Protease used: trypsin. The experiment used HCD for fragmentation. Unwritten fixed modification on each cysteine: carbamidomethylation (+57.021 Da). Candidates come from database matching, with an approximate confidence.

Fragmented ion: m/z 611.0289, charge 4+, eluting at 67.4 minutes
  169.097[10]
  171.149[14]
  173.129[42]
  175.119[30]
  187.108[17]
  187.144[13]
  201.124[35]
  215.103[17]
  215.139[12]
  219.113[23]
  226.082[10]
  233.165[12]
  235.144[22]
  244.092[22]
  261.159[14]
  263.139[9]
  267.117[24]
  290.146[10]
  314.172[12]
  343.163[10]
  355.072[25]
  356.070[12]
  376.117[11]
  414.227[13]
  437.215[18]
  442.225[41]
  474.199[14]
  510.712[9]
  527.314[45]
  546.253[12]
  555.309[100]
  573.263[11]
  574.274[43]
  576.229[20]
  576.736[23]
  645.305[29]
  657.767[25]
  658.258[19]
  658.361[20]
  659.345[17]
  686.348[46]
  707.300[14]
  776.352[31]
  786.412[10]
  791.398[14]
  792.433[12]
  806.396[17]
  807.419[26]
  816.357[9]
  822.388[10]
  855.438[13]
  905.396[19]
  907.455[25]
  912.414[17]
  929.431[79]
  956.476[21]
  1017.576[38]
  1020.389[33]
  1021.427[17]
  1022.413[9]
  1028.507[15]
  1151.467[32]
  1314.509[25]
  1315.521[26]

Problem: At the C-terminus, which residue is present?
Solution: R, that is, arginine.

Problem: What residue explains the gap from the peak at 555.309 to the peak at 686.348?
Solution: For a gap of 131.039, the match is methionine (M), with residue mass 131.040.

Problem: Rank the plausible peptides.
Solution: RGPMLMQDVVYMDEMAHFDR
Certainty: firm, 99%
Alternative assignments: none

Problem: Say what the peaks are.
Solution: y_1 (175.119), internal-DV-CO (187.108), internal-DV (215.103), y_3++ (219.113), internal-VY-CO (235.144), internal-QD (244.092), internal-VY (263.139), y_2 (290.146), internal-DVV (314.172), internal-QDV (343.163), internal-MDE (376.117), a_4 (414.227), y_3 (437.215), b_4 (442.225), internal-MQDV (474.199), y_8++ (510.712), a_5 (527.314), b_5 (555.309), y_4 (574.274), y_9++ (576.229), y_9++ isotope (576.736), y_5 (645.305), y_10++ (657.767), b_6 (686.348), y_11++ (707.300), y_6 (776.352), y_7 (905.396), b_8-NH3 (912.414), b_8 (929.431), b_9 (1028.507), y_9 (1151.467), y_10 (1314.509), y_10 isotope (1315.521)

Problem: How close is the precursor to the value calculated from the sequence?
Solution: m/z (calc) = 611.0272; error = +2.8 ppm.